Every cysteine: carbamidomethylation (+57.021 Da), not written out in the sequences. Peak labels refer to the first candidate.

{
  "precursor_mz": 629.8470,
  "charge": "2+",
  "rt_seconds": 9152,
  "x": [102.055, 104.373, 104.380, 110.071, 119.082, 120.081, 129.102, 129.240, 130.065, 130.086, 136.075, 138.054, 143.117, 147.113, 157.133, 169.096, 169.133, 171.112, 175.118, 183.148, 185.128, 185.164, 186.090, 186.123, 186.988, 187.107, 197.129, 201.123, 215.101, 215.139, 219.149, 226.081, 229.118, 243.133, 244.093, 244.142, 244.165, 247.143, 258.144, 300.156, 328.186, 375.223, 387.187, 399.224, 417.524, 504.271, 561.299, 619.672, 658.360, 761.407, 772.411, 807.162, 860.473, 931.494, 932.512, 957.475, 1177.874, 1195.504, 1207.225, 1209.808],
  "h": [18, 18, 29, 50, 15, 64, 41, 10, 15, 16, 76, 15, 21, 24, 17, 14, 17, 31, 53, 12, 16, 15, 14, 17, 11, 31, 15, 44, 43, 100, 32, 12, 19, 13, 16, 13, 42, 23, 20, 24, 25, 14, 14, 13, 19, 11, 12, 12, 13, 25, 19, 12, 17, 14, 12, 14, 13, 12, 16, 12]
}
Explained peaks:
y1 147.113
y3 375.223
y4 504.271
y7 761.407
y8 860.473
y9 931.494
b2 215.101
b3 328.186
b4 399.224
y1-H2O 129.102
y1-NH3 130.086
y2-H2O 258.144
a2 187.107
E immonium 102.055
Possible sequences: {"VDLAVSVAEVEK": 0.99}
Modifications: none; Elemental formula: C55H95N13O20; Theoretical neutral mass: 1257.6816 Da; Precursor error: -1.7 ppm; Intensity explained: 23%; Bonds covered: 7 of 11; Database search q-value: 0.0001; Protein match: Trigger factor (tig, Q7WK84); Position in protein: 15-26; Residues the ladder does not order: V1-D2, S6-A8, V10-E11

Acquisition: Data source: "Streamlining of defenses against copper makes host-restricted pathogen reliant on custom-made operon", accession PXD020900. In terms of species, the sample is from Bordetella bronchiseptica. Proteolysis: trypsin. Analysis was carried out on Q Exactive.